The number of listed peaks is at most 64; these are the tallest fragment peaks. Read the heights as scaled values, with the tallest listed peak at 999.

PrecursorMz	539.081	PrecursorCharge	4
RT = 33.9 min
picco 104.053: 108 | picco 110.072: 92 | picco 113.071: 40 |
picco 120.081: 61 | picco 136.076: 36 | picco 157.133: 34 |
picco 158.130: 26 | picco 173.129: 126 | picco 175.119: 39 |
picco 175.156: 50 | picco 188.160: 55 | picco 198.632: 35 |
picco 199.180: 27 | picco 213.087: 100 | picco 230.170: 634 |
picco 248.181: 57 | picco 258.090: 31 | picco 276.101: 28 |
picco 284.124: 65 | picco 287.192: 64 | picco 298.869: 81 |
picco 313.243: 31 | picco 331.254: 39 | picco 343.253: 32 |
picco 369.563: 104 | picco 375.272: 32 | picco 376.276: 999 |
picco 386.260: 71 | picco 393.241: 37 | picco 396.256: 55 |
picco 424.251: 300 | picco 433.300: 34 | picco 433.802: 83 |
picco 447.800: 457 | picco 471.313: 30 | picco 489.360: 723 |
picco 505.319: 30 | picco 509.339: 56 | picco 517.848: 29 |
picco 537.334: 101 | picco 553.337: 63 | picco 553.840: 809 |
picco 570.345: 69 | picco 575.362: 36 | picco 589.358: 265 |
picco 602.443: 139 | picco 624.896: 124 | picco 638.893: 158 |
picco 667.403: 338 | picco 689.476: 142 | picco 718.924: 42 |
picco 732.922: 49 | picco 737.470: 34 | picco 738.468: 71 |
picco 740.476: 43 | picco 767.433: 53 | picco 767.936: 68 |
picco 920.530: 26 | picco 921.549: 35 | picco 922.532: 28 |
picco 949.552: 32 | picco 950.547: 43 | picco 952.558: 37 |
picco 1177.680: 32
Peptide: (tmt)-GHIK(tmt)PDAVGMSLIK(tmt) (99%)
Modified residues: a TMT 6/10/11-plex tag on the N-terminus, a TMT 6/10/11-plex tag on K4 and a TMT 6/10/11-plex tag on K14
Formula: C89[13C]12H172N21[15N]3O24S
Explained intensity: 79%
Bond coverage: 12 of 13
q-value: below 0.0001
Protein: Glycerol-3-phosphate dehydrogenase [NAD(+)] (gpd1b, Q7T1E0)
Residues: 107-120
Organism: Danio rerio
Precursor neutral mass: 2152.295 Da
Stretches of unproven order: P5-D6
Fragment assignments: 376.276 -> y1, 553.840 -> b6++, 489.360 -> y2, 230.170 -> tag ion, 447.800 -> b4++, 667.403 -> b9++, 424.251 -> b2, 589.358 -> b7++, 638.893 -> b8++, 689.476 -> y4, 602.443 -> y3, 104.053 -> imm. M, 369.563 -> b6+++, 537.334 -> b3, 213.087 -> internal-PD, 110.072 -> imm. H, 298.869 -> b4+++, 570.345 -> internal-K(tmt)PD, 767.936 -> b11-H2O++ isotope, 284.124 -> internal-PDA, 287.192 -> b1, 509.339 -> a3, 396.256 -> a2, 767.433 -> b11-H2O++, 732.922 -> b10++, 393.241 -> b7+++, 258.090 -> internal-GMS-H2O, 276.101 -> internal-GMS

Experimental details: Sampled organism(s): Danio rerio. Conditions of this sample: material: testis; time: 21 days exposure. The peptides result from digestion with trypsin. Acquisition was done on Q Exactive.